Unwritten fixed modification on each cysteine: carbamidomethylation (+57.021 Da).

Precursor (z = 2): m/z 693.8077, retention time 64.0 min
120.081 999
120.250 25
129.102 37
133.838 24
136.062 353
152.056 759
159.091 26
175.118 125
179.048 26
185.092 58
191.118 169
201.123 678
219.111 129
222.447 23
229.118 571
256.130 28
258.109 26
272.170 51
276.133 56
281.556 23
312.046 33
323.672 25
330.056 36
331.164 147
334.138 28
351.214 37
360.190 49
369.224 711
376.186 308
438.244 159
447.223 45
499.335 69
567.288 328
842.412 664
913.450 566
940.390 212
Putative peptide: DLFAFQES[+79.9663]PPR
Estimated confidence: secure, 99%
PTMs: phosphorylation on S8
Calculated mass: 1385.6017 Da
Error: -0.6 ppm
Backbone bonds with an ion: 6 of 10
Source protein: Serine/threonine-protein kinase Nek4 (NEK4, P51957)
Protein positions: 556-566
Organism: Homo sapiens
Neutral mass: 1385.601 Da
What each peak is: y1 175.12, y2 272.17, y3 369.22, y7 940.39, b2 229.12, b3 376.19, b4 447.22, y3-H2O 351.21, y4-H3PO4 438.24, y5-H3PO4 567.29, y7-H3PO4 842.41, y8-H3PO4 913.45, a2 201.12, int. FA-CO 191.12, int. FA 219.11, int. QE 258.11, int. FQ 276.13, imm F 120.08

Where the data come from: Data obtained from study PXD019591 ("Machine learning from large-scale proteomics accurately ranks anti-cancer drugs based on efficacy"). Species sampled: Homo sapiens. Sample details: material: cancer cell line. Cleavage enzyme: trypsin. Tandem mass spectra were obtained on Q Exactive Plus.